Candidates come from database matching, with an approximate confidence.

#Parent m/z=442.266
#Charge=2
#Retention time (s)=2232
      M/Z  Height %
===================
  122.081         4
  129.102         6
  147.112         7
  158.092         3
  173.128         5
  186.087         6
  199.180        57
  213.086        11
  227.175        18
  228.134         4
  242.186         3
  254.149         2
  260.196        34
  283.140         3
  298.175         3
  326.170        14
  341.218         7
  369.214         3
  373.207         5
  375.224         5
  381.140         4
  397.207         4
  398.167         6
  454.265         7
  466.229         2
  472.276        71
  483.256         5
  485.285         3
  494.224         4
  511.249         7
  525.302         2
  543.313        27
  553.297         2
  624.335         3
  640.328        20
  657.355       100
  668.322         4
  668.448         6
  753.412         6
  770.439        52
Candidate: ILNAPDLK 99%
PTMs: none; Monoisotopic mass: 882.5175 Da; Explained intensity: 89%; Bond coverage: 7 of 7; Precursor neutral mass: 882.517 Da; Order not fixed by the main ion series: none
Peak annotations:
| m/z | ion |
|---|---|
| 129.102 | y1-H2O |
| 147.112 | y1 |
| 158.092 | internal-NA-CO |
| 186.087 | internal-NA |
| 199.180 | a2 |
| 213.086 | internal-PD |
| 227.175 | b2 |
| 228.134 | internal-LN |
| 242.186 | y2-H2O |
| 260.196 | y2 |
| 283.140 | internal-NAP |
| 326.170 | internal-PDL |
| 341.218 | b3 |
| 375.224 | y3 |
| 397.207 | internal-APDL |
| 398.167 | internal-NAPD |
| 454.265 | y4-H2O |
| 472.276 | y4 |
| 525.302 | y5-H2O |
| 543.313 | y5 |
| 624.335 | b6 |
| 640.328 | y6-NH3 |
| 657.355 | y6 |
| 753.412 | y7-NH3 |
| 770.439 | y7 |

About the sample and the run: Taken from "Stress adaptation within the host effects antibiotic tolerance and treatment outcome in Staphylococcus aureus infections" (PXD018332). In terms of species, the sample is from Staphylococcus aureus. Sample details: extract: insoluble protein fraction, trypsin digest. The digest was prepared with trypsin. The spectra were recorded on Q Exactive.